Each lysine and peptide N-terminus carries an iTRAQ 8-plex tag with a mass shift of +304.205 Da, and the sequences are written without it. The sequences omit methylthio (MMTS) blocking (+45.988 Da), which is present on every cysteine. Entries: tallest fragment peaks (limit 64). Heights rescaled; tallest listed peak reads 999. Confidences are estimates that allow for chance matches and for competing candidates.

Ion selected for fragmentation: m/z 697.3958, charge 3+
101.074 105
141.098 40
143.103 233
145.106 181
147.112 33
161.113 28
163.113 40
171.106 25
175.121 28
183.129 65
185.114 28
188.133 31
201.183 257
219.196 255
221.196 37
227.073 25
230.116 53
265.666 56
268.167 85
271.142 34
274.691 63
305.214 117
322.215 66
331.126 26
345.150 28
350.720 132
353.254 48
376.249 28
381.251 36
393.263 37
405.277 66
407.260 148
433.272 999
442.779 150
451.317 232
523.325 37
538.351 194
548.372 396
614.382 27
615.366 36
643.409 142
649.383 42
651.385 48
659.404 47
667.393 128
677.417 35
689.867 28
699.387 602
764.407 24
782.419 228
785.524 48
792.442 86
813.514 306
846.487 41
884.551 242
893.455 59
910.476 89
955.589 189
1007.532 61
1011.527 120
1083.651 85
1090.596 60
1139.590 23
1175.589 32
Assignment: QPLGIAAQSQDEPK (very high)
Mods: only the fixed ones
Monoisotopic mass: 2089.1629 Da
Share of listed intensity explained: 46%
Measured neutral mass: 2089.166 Da
Residues whose order the peaks leave open: P2-L3, G4-I5, S9-Q10
Assigned peaks:
mz,ion
268.167,internal-PLG
271.142,internal-AAQ
274.691,y2²⁺
305.214,tag ion
331.126,internal-SQD
381.251,internal-PLGI
405.277,a1
433.272,b1
451.317,y1
523.325,internal-PLGIAA
548.372,y2
643.409,b3
659.404,y3-H2O
677.417,y3
785.524,a5
792.442,y4
813.514,b5
884.551,b6
955.589,b7
1007.532,y6
1083.651,b8

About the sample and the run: The study's record names Lupinus albus and Lupinus mutabilis. Conditions of this sample: material: embryonic axes; time: 96 h in vitro culture; medium: Heller medium. The enzyme used for digestion was trypsin. Acquired on Q Exactive.